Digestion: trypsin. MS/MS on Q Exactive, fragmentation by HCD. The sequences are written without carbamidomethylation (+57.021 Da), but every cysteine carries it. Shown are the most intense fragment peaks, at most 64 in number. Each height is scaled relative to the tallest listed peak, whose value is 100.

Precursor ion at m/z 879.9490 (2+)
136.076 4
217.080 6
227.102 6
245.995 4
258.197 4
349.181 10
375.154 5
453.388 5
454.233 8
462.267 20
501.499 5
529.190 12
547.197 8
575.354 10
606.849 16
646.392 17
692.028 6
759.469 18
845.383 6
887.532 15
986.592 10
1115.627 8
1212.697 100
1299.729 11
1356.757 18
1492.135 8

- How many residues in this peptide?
  A total of 17 residues.

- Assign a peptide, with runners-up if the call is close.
  EGDTGSPEVQIAILSSR
Posterior probability: 0.99
Not ruled out: n/a

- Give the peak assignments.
  217.080,DT internal
227.102,PE internal
349.181,y3
454.233,PEVQ internal
462.267,y4
529.190,b6-H2O
547.197,b6
575.354,y5
606.849,y11++
646.392,y6
759.469,y7
887.532,y8
986.592,y9
1115.627,y10
1212.697,y11
1299.729,y12
1356.757,y13

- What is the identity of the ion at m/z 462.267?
  m/z 462.267 is identified as y4, representing the last 4 residues (LSSR), charge 1+.

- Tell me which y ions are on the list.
  y3, y4, y5, y6, y7, y8, y9, y10, y11, y12 and y13.